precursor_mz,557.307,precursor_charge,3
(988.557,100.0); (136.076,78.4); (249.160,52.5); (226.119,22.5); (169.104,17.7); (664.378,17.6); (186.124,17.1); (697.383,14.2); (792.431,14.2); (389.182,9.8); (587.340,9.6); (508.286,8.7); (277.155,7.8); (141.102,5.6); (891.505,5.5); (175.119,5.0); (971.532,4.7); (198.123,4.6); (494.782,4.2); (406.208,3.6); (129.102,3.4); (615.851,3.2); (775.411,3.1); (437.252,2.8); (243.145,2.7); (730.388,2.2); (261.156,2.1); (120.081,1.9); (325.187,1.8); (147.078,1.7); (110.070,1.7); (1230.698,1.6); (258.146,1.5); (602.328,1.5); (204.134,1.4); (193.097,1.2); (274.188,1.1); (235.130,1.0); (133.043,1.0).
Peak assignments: 136.076 is imm Y | 175.119 is y1 | 243.145 is internal GK[+57.0215] | 249.160 is a2 | 274.188 is y2 | 277.155 is b2 | 325.187 is internal PVQ | 406.208 is internal YGK[+57.0215] | 437.252 is y3 | 494.782 is y9 2+ | 508.286 is y4 | 587.340 is y10 2+ | 615.851 is y11 2+ | 664.378 is y6 | 697.383 is y12 2+ | 775.411 is y7-NH3 | 792.431 is y7 | 891.505 is y8 | 971.532 is y9-NH3 | 988.557 is y9 | 1230.698 is y11
Sequences that fit:
* YIYGK[+57.0215]PVQGVAYVR	good, 90%
Molecular formula: C79H120N20O20
Calculated monoisotopic mass: 1668.8988 Da
Matched intensity: 78%
Bonds covered: 11 of 13
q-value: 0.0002
Observed mass: 1668.899 Da
Residues the ladder does not order: Y1-I2, G9-V10

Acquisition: In terms of species, the sample is from Homo sapiens. Conditions of this sample: material: amniotic fluid. Proteins were digested with trypsin. The instrument was Orbitrap Exploris 480.